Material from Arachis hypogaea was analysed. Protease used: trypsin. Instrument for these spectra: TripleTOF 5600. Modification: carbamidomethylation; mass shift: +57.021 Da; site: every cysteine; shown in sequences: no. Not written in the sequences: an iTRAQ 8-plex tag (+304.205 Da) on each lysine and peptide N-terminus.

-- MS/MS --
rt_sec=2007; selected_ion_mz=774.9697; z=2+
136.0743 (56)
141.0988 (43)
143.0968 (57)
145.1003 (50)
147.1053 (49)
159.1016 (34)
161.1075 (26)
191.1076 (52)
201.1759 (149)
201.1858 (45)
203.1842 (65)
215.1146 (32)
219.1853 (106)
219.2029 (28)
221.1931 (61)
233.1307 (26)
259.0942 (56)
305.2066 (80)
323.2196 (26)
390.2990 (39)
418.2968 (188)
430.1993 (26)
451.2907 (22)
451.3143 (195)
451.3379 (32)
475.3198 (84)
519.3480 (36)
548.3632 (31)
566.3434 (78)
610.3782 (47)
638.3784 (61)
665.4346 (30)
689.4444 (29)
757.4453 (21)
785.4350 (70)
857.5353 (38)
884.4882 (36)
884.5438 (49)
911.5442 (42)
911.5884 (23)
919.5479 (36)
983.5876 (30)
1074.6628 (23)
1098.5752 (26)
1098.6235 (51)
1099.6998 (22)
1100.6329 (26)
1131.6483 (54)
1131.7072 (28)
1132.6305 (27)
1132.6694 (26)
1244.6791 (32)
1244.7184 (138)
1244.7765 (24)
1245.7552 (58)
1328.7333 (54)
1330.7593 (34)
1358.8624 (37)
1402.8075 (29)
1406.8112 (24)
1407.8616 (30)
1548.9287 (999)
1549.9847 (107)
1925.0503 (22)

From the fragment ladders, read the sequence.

Precursor m/z 774.9697 at 2+ works out to 1547.925 Da neutral mass.

y series, C-terminal end first, starting from the mass of water plus a proton (19.018):
y1 451.3143: +432.2965 = K(+304.21)
y2 566.3434: +115.0291 = D
y(n) 911.5442: +345.2008 = a gap that this step does not resolve
y(n) 1131.6483: +220.1041 = a gap that may be G + Y (this step gives no order)
Going from the last y ion to the whole peptide (MH+): 417.28 = L/I with the terminal +304.21

Stepping through the b ions from the N-terminus, beginning from a proton (1.007):
b1 418.2968: +417.2895 = L/I with the terminal +304.21
b2 475.3198: +57.0230 = G
b3 638.3784: +163.0586 = Y
b4 785.4350: +147.0566 = F
b6 983.5876: +198.1526 = maybe V + V
b7 1098.6235: +115.0359 = D
Delta (MH+ - H2O - last b): 432.30 = K(+304.21)

So far the sequence reads LGYF<198.1526>DK, with masses in place of the unread parts. Leu and Ile weigh the same, so both are written L.

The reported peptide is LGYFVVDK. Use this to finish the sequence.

Gap 198.1526 -> VV (198.137)
The whole peptide comes to 1547.917 Da, against 1547.925 measured.

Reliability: 0.99
Identified fragments: {"y1+": 451.31, "y2+": 566.34, "y5+": 911.54, "y7+": 1131.65, "b1+": 418.30, "b2+": 475.32, "b3+": 638.38, "b4+": 785.44, "b6+": 983.59, "b7+": 1098.62, "a1+": 390.30, "a3+": 610.38, "parent+": 1548.93, "Y immonium": 136.07}